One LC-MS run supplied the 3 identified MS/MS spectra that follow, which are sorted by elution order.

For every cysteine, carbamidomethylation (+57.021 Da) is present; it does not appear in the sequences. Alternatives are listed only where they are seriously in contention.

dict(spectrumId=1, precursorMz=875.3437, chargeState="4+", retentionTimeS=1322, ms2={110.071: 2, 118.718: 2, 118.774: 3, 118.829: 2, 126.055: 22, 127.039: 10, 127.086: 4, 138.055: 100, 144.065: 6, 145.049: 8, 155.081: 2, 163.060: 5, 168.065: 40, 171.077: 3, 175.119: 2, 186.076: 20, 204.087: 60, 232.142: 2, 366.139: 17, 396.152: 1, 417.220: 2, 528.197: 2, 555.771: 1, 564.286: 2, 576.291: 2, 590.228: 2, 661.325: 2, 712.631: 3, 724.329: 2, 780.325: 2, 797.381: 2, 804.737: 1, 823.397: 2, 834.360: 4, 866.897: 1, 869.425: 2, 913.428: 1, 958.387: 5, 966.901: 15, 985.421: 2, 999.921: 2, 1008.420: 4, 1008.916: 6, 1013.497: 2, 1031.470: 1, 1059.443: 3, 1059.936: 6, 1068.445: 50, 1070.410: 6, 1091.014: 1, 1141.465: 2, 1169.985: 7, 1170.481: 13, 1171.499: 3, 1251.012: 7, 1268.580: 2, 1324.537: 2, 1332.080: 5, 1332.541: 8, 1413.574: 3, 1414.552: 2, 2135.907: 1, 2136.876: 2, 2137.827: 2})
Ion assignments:
138.06,HexNAc fragment
204.09,HexNAc
1068.45,Y1(2+)
168.07,HexNAc-2H2O
186.08,HexNAc-H2O
366.14,HexHexNAc
966.90,Y0(2+)
1170.48,Y2(2+) M+1
1169.99,Y2(2+)
1251.01,Y3(2+)
144.07,HexNAc fragment
834.36,b7
712.63,Y1(3+)
1141.47,Y1+Fuc(2+)
528.20,Hex2HexNAc
175.12,y1
564.29,y5
110.07,H immonium
417.22,y4
724.33,y6
590.23,b5
232.14,y2
780.33,Y2(3+)
396.15,b3
2135.91,Y1
Sequence: HEEGHMLN[Glycan:HexNAc3Hex5Fuc1]CTCFGQGR
Confidence: fairly high
Modified residues: an N-glycan of composition HexNAc3Hex5Fuc1 on N8
Stretches of unproven order: H1-E3, G4-H5, M6-L7, N8-T10, G13-Q14

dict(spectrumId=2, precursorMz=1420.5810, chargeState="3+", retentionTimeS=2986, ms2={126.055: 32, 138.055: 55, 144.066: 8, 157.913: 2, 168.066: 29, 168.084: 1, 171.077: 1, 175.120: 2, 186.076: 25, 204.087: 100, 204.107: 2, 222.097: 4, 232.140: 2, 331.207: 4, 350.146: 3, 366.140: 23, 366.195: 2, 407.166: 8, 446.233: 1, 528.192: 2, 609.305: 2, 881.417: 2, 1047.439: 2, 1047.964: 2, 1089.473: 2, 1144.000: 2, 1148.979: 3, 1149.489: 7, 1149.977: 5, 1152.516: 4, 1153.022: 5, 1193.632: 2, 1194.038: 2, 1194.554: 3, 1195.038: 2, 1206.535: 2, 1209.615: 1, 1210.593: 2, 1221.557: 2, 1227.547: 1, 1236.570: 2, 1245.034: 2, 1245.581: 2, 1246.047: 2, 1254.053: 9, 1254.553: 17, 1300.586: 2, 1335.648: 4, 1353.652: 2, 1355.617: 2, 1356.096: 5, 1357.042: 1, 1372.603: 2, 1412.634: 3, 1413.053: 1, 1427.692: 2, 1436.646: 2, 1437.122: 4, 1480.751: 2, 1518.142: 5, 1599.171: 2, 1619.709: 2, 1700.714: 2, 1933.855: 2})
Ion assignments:
204.09,HexNAc
138.06,HexNAc fragment
168.07,HexNAc-2H2O
186.08,HexNAc-H2O
366.14,HexHexNAc
1254.55,Y1(2+) M+1
1254.05,Y1(2+)
144.07,HexNAc fragment
1153.02,Y0(2+) M+1
331.21,y3
1152.52,Y0(2+)
350.15,int(PHD)
1047.44,y17(2+)
1221.56,y10
1355.62,Y2(2+)
232.14,y2
528.19,Hex2HexNAc
175.12,y1
609.31,y5
446.23,y4
Sequence: LPHDCFQNATNSFYYDVGR, glycosylated (about 1956 Da of glycan, composition uncertain)
Confidence: fairly high

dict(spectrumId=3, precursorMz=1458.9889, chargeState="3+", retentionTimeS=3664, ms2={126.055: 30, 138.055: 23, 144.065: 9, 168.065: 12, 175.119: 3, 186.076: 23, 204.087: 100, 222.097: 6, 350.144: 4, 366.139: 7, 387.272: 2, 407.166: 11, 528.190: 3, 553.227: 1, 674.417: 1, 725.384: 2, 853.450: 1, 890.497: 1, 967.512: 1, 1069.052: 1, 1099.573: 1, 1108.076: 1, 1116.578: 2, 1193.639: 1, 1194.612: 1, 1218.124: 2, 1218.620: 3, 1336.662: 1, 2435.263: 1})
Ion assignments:
204.09,HexNAc
138.06,HexNAc fragment
186.08,HexNAc-H2O
168.07,HexNAc-2H2O
144.07,HexNAc fragment
366.14,HexHexNAc
175.12,y1
1218.62,Y1(2+) M+1
528.19,Hex2HexNAc
725.38,b7
387.27,y3
1116.58,Y0(2+)
1218.12,Y1(2+)
853.45,b8
1099.57,b10
674.42,y6
890.50,y8
2435.26,Y1
Sequence: LDAPTNLQFVNETDSTVLVR, glycosylated (about 2143 Da of glycan, composition uncertain)
Confidence: fairly high

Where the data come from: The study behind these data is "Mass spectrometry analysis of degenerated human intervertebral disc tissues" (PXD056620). Biological source: Homo sapiens. Degenerated human intervertebral disc tissues from patients undergoing surgery for low back pain were graded histologically as mild or severe degeneration. Label-free proteomics compared protein abundance between the two groups, with matched plasma also analysed. Proteolytic enzyme: trypsin. Peptides were fragmented with HCD and the spectra were recorded on Q Exactive HF.